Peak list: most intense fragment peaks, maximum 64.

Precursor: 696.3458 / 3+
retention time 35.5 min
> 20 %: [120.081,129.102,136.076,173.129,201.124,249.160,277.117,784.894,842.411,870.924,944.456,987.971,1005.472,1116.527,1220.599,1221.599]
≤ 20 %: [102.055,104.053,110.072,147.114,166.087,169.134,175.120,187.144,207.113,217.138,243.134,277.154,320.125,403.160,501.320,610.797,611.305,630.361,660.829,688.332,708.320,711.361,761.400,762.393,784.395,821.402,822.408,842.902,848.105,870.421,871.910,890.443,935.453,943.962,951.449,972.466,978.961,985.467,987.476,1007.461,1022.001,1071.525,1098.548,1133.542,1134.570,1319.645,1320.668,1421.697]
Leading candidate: ISFGDFTVSKDEMEVNIR - 99%
PTMs: none
Monoisotopic mass: 2086.0041 Da
Error: +5.5 ppm
Bond coverage: 11 of 17
Observed mass: 2086.016 Da
Ion assignments: 102.055: imm(E), 104.053: imm(M), 120.081: imm(F), 173.129: a2, 175.120: y1, 201.124: b2, 320.125: internal FGD, 501.320: y4, 610.797: y10(2+), 630.361: y5, 761.400: y6, 784.395: y13(2+), 784.894: y13(2+) isotope, 870.421: y15(2+), 890.443: y7, 935.453: y16-17(2+), 943.962: y16(2+), 978.961: y17-17(2+), 987.476: y17(2+), 1005.472: y8, 1116.527: y9-17, 1220.599: y10, 1221.599: y10 isotope

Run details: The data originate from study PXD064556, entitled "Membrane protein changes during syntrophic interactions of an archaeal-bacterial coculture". The study's record names Nitratidesulfovibrio vulgaris str. Hildenborough and Methanococcus maripaludis S2. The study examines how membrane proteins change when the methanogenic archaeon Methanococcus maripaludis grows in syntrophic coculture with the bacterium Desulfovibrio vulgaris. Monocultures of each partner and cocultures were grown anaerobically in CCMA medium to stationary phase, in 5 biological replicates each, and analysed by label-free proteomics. Sample conditions: treatment: monoculture; material: whole cells; medium: CCMA medium, anaerobic, 37 °C; time: stationary phase. The peptides result from digestion with trypsin. The measurements used Orbitrap Exploris 480 as the mass spectrometer and HCD for fragmentation.